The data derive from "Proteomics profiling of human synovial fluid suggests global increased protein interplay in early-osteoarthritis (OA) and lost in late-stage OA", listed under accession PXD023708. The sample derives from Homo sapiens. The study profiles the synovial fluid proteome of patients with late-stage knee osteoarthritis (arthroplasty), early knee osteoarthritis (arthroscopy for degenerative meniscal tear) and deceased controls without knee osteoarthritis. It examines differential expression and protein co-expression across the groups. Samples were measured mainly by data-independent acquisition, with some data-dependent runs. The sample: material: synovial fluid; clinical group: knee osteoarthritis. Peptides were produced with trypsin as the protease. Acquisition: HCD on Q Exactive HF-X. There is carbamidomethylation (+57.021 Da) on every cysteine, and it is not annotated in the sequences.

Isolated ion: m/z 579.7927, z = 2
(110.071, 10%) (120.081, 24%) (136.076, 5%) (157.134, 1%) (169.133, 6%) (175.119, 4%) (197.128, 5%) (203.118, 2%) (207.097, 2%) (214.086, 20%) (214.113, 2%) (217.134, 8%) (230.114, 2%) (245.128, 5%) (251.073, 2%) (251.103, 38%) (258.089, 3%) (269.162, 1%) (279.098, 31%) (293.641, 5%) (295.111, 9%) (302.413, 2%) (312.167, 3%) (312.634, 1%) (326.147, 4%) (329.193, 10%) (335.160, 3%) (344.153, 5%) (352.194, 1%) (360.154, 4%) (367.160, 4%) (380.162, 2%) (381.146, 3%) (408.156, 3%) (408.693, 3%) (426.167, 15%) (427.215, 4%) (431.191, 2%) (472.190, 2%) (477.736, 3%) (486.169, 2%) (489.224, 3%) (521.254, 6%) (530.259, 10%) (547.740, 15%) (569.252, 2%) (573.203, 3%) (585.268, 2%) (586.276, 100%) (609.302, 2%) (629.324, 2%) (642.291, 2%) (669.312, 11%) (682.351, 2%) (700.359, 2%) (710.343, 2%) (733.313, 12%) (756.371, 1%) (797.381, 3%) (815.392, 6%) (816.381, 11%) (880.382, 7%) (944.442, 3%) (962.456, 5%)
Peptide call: VPFDAATLHTS (confidence 0.90)
Modified residues: none; Formula: C52H79N13O17; Precursor mass error: -0.7 ppm; Share of listed intensity explained: 22%; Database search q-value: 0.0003; Observed mass: 1157.571 Da; Order not shown by the fragments: V1-P2, A6-L8, T10-S11
Annotated peaks:
207.097,y2
344.153,y3
629.324,y6
700.359,y7
815.392,y8
962.456,y9
197.128,b2
530.259,b5
326.147,y3-H2O
682.351,y7-H2O
797.381,y8-H2O
944.442,y9-H2O
521.254,y10-H2O^2+
169.133,a2
352.194,internal-TLH
360.154,internal-PFD
431.191,internal-PFDA
110.071,imm H
120.081,imm F